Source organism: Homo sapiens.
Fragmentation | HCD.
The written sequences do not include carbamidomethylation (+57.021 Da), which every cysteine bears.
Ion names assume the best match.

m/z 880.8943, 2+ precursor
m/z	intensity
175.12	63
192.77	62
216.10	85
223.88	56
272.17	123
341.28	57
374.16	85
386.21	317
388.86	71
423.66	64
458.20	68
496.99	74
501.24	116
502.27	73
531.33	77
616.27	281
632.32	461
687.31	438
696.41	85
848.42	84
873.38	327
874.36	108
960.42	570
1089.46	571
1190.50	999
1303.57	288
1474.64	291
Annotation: 175.12 is y1+; 216.10 is int(SQ); 272.17 is y2+; 386.21 is y3+; 458.20 is b5+; 501.24 is y4+; 616.27 is y5+; 687.31 is y6+; 873.38 is y7+; 960.42 is y8+; 1089.46 is y9+; 1190.50 is y10+; 1303.57 is y11+; 1474.64 is y13+
Interpretation: ASQGNLTESWADDNPR
How sure: 99%
Next best: -
Monoisotopic mass: 1759.7762 Da
Precursor mass error: -1.2 ppm
Explained intensity: 77%
Bond coverage: 12 of 15
Protein's organism: Homo sapiens
Measured neutral mass: 1759.774 Da
Stretches of unproven order: A1-Q3, G4-N5